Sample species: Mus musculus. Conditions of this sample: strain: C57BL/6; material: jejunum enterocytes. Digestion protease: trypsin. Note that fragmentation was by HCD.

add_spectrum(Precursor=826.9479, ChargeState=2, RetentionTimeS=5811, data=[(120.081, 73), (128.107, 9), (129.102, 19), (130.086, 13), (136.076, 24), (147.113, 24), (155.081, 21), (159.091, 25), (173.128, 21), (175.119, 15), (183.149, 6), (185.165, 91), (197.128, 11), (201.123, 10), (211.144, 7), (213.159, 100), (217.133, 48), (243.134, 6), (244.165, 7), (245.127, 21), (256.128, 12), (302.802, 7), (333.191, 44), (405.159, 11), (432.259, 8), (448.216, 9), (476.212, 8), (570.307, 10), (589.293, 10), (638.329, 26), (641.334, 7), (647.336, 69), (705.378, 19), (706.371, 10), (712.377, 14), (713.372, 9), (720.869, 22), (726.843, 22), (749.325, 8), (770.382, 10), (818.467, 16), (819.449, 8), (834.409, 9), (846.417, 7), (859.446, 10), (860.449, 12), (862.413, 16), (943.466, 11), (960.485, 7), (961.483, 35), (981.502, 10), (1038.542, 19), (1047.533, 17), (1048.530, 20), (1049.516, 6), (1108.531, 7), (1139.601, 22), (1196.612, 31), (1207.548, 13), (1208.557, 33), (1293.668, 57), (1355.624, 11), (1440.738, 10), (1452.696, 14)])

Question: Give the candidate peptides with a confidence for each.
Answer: VIFPGTGYLC[Carbamidomethyl]LVWK, probability 99%

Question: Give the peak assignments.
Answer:
b_2: 213.159
a_2: 185.165
imm. F: 120.081
y_11²⁺: 647.336
y_11: 1293.668
int. FP-CO: 217.133
y_2: 333.191
y_10: 1196.612
y_11-H2O²⁺: 638.329
imm. W: 159.091
y_1: 147.113
imm. Y: 136.076
y_12²⁺: 720.869
y_9: 1139.601
int. FP: 245.127
int. PG: 155.081
y_1-H2O: 129.102
y_5: 705.378
y_8: 1038.542
y_6: 818.467
y_1-NH3: 130.086
int. PGT: 256.128
y_12: 1440.738
y_9²⁺: 570.307
int. PGTGYL: 589.293
y_3: 432.259
int. PGTGY: 476.212
b_10: 1108.531

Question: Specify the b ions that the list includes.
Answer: b2 and b10.

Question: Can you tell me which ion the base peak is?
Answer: That peak, m/z 213.159, is b_2: the first 2 residues (VI), charge 1+.

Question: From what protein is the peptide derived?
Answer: Fatty acid synthase (Fasn, P19096), residues 884 to 897.

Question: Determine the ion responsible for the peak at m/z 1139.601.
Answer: Ion y_9 is the peak at m/z 1139.601: the last 9 residues (TGYLCLVWK), charge 1+.